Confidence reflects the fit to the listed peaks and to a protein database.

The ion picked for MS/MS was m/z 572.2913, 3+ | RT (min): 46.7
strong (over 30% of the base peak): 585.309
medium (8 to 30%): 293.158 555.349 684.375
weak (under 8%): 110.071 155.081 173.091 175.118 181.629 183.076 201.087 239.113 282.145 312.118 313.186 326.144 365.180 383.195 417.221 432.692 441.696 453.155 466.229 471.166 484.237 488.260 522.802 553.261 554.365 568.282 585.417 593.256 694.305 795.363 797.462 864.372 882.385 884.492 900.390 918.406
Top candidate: EAEPTTTTSLVPANQR (99%)
Calculated monoisotopic mass: 1713.8533 Da
Precursor error: -0.7 ppm
Intensity explained: 68%
Bonds covered: 8 of 15
Protein: Large ribosomal subunit protein uL13c (RPL13, Q9SYL9)
Taxon: Arabidopsis thaliana
Specificity: one end was not made by the enzyme
Stretches of unproven order: E1-A2, E3-T8, N14-Q15
Ion assignments:
173.09  a2
175.12  y1
183.08  b2-H2O
201.09  b2
293.16  y5^2
312.12  b3-H2O
417.22  y3
488.26  y4
568.28  y5-NH3
585.31  y5
684.38  y6
797.46  y7
884.49  y8
900.39  b9-H2O
918.41  b9

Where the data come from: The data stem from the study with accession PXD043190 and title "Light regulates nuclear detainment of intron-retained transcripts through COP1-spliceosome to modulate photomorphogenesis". The sample material stems from Arabidopsis thaliana. The enzyme used for digestion was trypsin. Fragmentation was carried out by HCD, with Orbitrap Fusion as the instrument.